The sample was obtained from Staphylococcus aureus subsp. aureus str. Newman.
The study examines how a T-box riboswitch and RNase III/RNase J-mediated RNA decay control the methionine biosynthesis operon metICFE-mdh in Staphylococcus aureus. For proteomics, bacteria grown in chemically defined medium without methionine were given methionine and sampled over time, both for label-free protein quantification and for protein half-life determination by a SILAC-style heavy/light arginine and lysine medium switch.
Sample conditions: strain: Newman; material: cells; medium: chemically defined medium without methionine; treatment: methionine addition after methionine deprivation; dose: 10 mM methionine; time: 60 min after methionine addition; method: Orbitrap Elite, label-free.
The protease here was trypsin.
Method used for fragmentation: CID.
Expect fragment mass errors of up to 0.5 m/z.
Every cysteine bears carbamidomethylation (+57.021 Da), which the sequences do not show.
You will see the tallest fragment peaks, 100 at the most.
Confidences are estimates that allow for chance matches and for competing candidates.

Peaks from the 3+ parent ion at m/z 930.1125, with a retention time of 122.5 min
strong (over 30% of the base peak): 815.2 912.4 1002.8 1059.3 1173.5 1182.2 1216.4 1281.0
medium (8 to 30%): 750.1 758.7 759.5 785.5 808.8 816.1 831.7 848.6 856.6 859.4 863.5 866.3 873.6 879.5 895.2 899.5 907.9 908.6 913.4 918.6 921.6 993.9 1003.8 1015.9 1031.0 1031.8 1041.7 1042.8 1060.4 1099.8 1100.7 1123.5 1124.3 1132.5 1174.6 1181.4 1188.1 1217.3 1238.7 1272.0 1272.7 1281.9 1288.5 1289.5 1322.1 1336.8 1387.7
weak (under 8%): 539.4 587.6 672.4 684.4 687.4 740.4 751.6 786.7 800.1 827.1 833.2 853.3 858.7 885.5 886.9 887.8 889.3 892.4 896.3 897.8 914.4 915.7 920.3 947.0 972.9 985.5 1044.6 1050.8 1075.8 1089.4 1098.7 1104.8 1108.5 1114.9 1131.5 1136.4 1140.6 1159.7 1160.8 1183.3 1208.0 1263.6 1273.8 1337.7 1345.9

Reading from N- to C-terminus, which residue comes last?
Lysine, i.e. K.

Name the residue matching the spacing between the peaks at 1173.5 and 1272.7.
Between the peaks lies a gap of 99.2, matching valine (V), for which the residue mass is 99.1.

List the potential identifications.
1. VEEGQEIFVEKLDVNEGDTFTFDK (prob. 99%)

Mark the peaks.
- y7, 873.6
- y10, 1173.5
- y11, 1272.7
- y12, 1387.7
- y14^2, 815.2
- y15^2, 879.5
- y17^2, 1002.8
- y19^2, 1123.5
- y20^2, 1188.1
- y21^2, 1216.4
- y22^2, 1281.0
- b6, 672.4
- b7, 785.5
- b11, 1288.5
- b14^2, 808.8
- b18^2, 1015.9
- y6-H2O, 740.4
- y9 or y18^2, 1059.3
- b7 isotope, 786.7
- y10 isotope, 1174.6
- y11 isotope, 1273.8
- b11 isotope, 1289.5

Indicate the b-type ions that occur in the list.
b6, b7, b11, b14 and b18.